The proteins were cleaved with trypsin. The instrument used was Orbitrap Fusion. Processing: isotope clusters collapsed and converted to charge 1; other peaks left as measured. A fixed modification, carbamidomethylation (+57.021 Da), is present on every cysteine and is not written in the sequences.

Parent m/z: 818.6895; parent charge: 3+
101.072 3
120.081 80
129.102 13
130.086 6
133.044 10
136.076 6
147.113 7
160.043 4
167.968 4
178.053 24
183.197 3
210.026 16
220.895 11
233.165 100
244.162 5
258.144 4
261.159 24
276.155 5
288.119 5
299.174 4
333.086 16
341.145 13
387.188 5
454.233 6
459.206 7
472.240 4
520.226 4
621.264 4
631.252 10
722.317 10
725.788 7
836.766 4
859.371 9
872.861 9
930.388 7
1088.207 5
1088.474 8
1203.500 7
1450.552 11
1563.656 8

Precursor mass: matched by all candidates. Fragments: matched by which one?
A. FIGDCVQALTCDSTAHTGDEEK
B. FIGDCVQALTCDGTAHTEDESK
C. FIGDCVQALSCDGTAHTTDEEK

FIGDCVQALSCDGTAHTTDEEK, candidate C.

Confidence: 99%
Labelled peaks: 120.081 [Imm-F], 129.102 [y1-H2O], 130.086 [y1-NH3], 133.044 [Imm-C(cam)], 147.113 [y1], 233.165 [a2], 258.144 [y2-H2O], 261.159 [b2], 276.155 [y2], 333.086 [int GDC], 387.188 [y3-H2O], 520.226 [y4], 621.264 [y5], 722.317 [y6], 725.788 [y13^2], 859.371 [y7], 872.861 [y16-H2O^2], 1088.474 [y10], 1203.500 [y11], 1450.552 [y13], 1563.656 [y14]